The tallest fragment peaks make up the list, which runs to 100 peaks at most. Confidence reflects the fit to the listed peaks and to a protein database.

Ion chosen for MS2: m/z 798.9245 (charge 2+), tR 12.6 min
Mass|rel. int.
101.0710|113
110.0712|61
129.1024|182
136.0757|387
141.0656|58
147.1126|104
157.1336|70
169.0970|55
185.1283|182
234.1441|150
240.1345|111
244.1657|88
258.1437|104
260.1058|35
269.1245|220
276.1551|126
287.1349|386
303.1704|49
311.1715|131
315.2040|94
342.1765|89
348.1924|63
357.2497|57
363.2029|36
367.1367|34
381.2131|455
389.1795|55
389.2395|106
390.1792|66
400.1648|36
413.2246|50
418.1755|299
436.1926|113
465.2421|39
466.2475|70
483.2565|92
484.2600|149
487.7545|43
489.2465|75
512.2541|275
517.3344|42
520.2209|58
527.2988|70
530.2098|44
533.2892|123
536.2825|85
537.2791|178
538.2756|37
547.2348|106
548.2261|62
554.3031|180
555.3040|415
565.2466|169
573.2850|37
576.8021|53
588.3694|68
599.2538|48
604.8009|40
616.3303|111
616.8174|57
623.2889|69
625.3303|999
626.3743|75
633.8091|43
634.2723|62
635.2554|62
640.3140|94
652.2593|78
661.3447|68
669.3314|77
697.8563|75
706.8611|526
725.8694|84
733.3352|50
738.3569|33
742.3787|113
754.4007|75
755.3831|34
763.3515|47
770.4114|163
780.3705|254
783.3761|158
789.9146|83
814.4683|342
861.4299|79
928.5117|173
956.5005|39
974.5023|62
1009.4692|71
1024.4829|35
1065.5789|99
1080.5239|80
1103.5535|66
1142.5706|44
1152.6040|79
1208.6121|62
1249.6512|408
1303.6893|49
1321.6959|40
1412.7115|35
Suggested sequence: IAYPSHNPEAKIEK, 99%
PTMs: none | Chemical formula: C72H113N19O22 | Calculated monoisotopic mass: 1595.8308 Da | Precursor mass error: +2.3 ppm | Matched intensity: 47% | Bonds covered: 12 of 13 | Protein match: Metal dependent phosphohydrolase (Amuc_0264, B2UMF8) | Location: 513-526 | Neutral mass: 1595.834 Da | Residues whose order the peaks leave open: P8-E9
Peak annotations: 110.07 -> H immonium; 129.10 -> y1-H2O; 136.08 -> Y immonium; 147.11 -> y1; 157.13 -> a2; 185.13 -> b2; 258.14 -> y2-H2O; 276.16 -> y2; 348.19 -> b3; 389.24 -> y3; 436.19 -> internal-PSHN; 517.33 -> y4; 533.29 -> y9++; 576.80 -> y10++; 588.37 -> y5; 604.80 -> b11++; 616.33 -> y11-H2O++; 616.82 -> y11-NH3++; 625.33 -> y11++; 661.34 -> b12++; 669.33 -> b6; 697.86 -> y12-H2O++; 706.86 -> y12++; 725.87 -> b13++; 742.38 -> y13++; 755.38 -> a7; 783.38 -> b7; 789.91 -> precursor-H2O++; 814.47 -> y7; 928.51 -> y8; 1009.47 -> b9; 1065.58 -> y9; 1080.52 -> b10; 1152.60 -> y10; 1208.61 -> b11; 1249.65 -> y11; 1303.69 -> b12-H2O; 1321.70 -> b12; 1412.71 -> y12

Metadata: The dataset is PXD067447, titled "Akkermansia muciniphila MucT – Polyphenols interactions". Derived from Akkermansia muciniphila ATCC BAA-835. The sample: strain: MucT (ATCC BAA-835); material: cells; medium: basal medium; treatment: vehicle control; time: 12 h. Proteins were subjected to digestion with trypsin. The measurements used Orbitrap Exploris 480 as the mass spectrometer and HCD for fragmentation.